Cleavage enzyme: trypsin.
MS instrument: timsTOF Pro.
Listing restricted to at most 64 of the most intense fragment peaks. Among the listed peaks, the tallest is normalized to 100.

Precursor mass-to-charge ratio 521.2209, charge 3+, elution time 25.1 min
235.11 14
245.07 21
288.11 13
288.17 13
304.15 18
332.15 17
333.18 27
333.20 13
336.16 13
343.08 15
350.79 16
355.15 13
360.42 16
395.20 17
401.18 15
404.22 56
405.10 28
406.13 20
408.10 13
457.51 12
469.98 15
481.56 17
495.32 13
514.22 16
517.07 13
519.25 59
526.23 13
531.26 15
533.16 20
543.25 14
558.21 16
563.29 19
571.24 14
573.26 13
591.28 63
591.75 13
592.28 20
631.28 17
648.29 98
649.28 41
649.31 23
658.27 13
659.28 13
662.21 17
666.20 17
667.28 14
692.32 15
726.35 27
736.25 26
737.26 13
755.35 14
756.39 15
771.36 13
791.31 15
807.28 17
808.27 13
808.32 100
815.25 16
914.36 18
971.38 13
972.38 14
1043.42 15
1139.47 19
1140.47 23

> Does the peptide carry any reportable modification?
Yes, the following: carbamidomethylation on C8.

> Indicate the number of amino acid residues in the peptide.
Residues: 13.

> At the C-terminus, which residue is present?
Lysine, symbol K.

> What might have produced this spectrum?
DLGHPAYC[Carbamidomethyl]EDAWK (0.99)

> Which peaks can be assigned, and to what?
[(333.18, "y2"), (404.22, "y3"), (405.10, "internal C[Carbamidomethyl]ED"), (519.25, "y4"), (563.29, "a6"), (573.26, "b6-H2O"), (591.28, "b6"), (631.28, "y5-NH3"), (648.29, "y5"), (658.27, "y11-H2O^2+"), (667.28, "y11^2+"), (736.25, "internal PAYC[Carbamidomethyl]ED"), (791.31, "y6-NH3"), (808.32, "y6"), (914.36, "b8"), (971.38, "y7"), (972.38, "y7 iso1"), (1043.42, "b9"), (1139.47, "y9"), (1140.47, "y9 iso1")]

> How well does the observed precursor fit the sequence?
Taking 521.2295 as the calculated m/z, the error equals -16.5 ppm.